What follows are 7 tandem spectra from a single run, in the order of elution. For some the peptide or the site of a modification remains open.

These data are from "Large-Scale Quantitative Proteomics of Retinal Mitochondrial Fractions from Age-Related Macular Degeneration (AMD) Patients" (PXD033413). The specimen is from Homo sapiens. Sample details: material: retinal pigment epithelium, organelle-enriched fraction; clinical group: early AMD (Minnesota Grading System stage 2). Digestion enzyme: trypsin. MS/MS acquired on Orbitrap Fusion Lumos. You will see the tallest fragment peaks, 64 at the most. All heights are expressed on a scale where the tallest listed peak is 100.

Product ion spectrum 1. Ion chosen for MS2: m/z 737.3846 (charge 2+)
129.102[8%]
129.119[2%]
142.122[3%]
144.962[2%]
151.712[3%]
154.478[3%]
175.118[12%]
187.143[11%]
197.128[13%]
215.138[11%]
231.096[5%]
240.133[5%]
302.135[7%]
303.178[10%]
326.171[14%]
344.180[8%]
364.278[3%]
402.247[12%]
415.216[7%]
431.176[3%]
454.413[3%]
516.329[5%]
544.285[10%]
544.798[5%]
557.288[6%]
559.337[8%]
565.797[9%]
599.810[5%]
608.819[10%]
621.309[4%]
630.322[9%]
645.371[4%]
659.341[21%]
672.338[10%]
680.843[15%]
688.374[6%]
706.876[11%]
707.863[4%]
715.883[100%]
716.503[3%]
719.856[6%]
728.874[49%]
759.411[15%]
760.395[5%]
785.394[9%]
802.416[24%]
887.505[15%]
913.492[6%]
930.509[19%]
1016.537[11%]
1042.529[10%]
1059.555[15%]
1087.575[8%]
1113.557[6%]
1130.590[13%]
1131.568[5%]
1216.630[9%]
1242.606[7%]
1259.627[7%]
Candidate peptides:
- ITEAEKNER[Deamidated]VQR (90%)
Mods: citrullination on R9
Elemental formula: C60H104N20O23
Cleavages seen: 11 of 11
Species: Homo sapiens
Order not fixed by the main ion series: none
Identified fragments:
ion	m/z
y_1	175.12
a_2	187.14
b_2-H2O	197.13
b_2	215.14
internal-TE	231.10
internal-TEA	302.14
y_2	303.18
b_3-H2O	326.17
b_3	344.18
y_3	402.25
b_4	415.22
internal-TEAE	431.18
y_9-NH3++	557.29
y_4	559.34
y_9++	565.80
y_10-H2O++	621.31
y_10++	630.32
y_11-NH3++	672.34
y_11++	680.84
y_5	688.37
prec-NH3++	728.87
y_6-NH3	785.39
y_6	802.42
y_7-NH3	913.49
y_7	930.51
y_8-NH3	1042.53
y_8	1059.56
y_9-NH3	1113.56
y_9	1130.59
y_10-NH3	1242.61
y_10	1259.63

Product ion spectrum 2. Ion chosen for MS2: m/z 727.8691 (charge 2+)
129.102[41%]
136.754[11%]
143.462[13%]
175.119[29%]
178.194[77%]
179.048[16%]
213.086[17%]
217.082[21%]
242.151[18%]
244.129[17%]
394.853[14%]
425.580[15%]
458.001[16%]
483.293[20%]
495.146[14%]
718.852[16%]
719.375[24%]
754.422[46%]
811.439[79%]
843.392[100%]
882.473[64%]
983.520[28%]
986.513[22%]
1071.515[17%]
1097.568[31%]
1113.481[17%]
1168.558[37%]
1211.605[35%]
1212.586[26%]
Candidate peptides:
- SGVGGGGTAGPGTGGLPR (90%)
Mods: none
Elemental formula: C59H99N21O22
Cleavages seen: 7 of 17
Species: Homo sapiens
Order not fixed by the main ion series: S1-V3, P11-P17
Identified fragments:
ion	m/z
y_1	175.12
b_3	244.13
prec-H2O++	718.85
y_8	754.42
y_9	811.44
y_10	882.47
y_11	983.52
y_13	1097.57
y_15	1211.61

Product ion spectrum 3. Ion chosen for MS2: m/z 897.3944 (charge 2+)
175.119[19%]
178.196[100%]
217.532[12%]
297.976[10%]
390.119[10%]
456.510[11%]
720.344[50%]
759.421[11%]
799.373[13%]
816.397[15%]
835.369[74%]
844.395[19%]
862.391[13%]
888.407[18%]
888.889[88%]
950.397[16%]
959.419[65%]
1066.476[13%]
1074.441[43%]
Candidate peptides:
- RPC[Carbamidomethyl]PFWN[Deamidated]DISQC[Carbamidomethyl]GR (90%)
Mods: carbamidomethylation on C3, deamidation on N7 and carbamidomethylation on C12
Elemental formula: C76H112N24O23S2
Cleavages seen: 4 of 13
Species: Homo sapiens
Order not fixed by the main ion series: R1-W6, I9-G13
Identified fragments:
ion	m/z
y_1	175.12
y_6	720.34
a_6	816.40
y_7	835.37
b_6	844.40
prec-NH3++	888.89
y_8	950.40
b_7	959.42
b_8	1074.44

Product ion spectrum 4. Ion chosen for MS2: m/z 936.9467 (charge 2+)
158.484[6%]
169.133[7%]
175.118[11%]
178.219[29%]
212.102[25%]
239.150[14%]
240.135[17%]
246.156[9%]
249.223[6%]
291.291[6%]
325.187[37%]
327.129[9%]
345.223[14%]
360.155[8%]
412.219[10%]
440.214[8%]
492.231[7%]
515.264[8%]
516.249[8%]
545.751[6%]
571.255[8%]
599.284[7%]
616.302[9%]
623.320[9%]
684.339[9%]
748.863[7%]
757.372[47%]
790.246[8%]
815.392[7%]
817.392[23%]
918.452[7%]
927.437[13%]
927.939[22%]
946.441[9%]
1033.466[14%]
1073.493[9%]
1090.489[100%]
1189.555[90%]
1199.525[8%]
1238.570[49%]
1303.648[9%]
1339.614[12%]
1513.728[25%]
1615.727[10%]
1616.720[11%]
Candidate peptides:
- IMDPNIVGSEH[Carbamidomethyl]YDVAR (75%)
Identified fragments:
ion	m/z
y_1	175.12
internal-PN	212.10
y_2	246.16
internal-PNI	325.19
internal-DPN	327.13
y_3	345.22
b_3	360.16
internal-DPNI	440.21
y_9++	545.75
b_5	571.26
y_5	623.32
b_6	684.34
y_13-NH3++	748.86
y_13++	757.37
y_6	817.39
prec-H2O++	927.94
y_7	946.44
y_8	1033.47
y_9	1090.49
y_10	1189.56
y_13	1513.73

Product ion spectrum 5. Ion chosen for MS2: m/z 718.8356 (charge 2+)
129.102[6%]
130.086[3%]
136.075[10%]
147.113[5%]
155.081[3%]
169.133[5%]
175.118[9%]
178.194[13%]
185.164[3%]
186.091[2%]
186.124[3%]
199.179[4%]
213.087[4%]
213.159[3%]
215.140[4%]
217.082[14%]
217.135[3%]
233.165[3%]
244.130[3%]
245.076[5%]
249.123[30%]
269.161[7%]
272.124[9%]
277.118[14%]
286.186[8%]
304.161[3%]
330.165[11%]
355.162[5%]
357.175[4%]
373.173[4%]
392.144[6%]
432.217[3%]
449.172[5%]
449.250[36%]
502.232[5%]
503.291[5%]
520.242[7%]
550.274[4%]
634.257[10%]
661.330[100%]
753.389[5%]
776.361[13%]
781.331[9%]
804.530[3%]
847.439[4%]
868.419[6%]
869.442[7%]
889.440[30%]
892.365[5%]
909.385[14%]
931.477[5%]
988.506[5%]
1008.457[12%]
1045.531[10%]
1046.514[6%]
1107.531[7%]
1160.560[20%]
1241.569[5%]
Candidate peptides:
- FEDGVLDPDYPR[Methyl] (65%)
Identified fragments:
ion	m/z
immonium Y	136.08
internal-VL-CO	185.16
internal-DP	213.09
internal-VL	213.16
internal-ED-CO	217.08
internal-ED	245.08
a_2	249.12
y_2-NH3	269.16
internal-DGV	272.12
b_2	277.12
y_2	286.19
b_3	392.14
y_3-NH3	432.22
b_4	449.17
y_3	449.25
y_7	889.44
y_8	988.51
y_9	1045.53
y_10	1160.56

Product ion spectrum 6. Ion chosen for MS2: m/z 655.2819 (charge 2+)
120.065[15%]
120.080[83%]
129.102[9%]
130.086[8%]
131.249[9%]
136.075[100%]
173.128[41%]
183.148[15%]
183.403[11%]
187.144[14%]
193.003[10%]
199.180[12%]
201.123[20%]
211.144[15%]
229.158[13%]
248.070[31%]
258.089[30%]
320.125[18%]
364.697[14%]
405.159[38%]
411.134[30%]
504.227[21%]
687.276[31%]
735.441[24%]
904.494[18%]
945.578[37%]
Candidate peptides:
- SC[Carbamidomethyl]YYLPC[Carbamidomethyl]FVT (70%)
Identified fragments:
ion	m/z
y_1	120.07
immonium F	120.08
immonium Y	136.08
internal-LP-CO	183.15
y_2-H2O	201.12
internal-LP	211.14
b_2	248.07
internal-PC[Carbamidomethyl]	258.09
internal-PC[Carbamidomethyl]F	405.16
b_3	411.13
internal-PC[Carbamidomethyl]FV	504.23
b_5	687.28

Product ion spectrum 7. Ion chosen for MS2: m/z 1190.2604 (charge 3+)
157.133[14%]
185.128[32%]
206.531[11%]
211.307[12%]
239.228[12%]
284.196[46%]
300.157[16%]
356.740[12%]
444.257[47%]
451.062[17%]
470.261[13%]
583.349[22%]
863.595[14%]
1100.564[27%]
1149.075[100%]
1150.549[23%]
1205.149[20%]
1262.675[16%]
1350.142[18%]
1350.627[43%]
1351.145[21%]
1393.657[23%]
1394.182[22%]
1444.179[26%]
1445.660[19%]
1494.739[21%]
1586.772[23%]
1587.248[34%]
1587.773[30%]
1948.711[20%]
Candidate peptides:
- ALVIGEVTSGGC[Carbamidomethyl]QPPQTYHVD[Dehydrated]DTNLYLTIPTAR (10%)
- ALVIGEVTSGGC[Carbamidomethyl]QPPQTYHVDD[Dehydrated]TNLYLTIPTAR (10%)
- ALVIGEVTSGGC[Carbamidomethyl]QPPQT[Dehydrated]YHVDDTNLYLTIPTAR (5%)
- ALVIGEVTSGGC[Carbamidomethyl]QPPQTYHVDDT[Dehydrated]NLYLTIPTAR (5%)
The site of the modification is ambiguous.
Identified fragments, taking the likeliest candidate:
ion	m/z
a_2	157.13
b_2	185.13
b_3	284.20
internal-IGE	300.16
y_4	444.26
b_6	583.35
y_19++	1100.56
y_20++	1149.08
y_24++	1350.14
y_25++	1393.66
y_26++	1444.18
y_29++	1586.77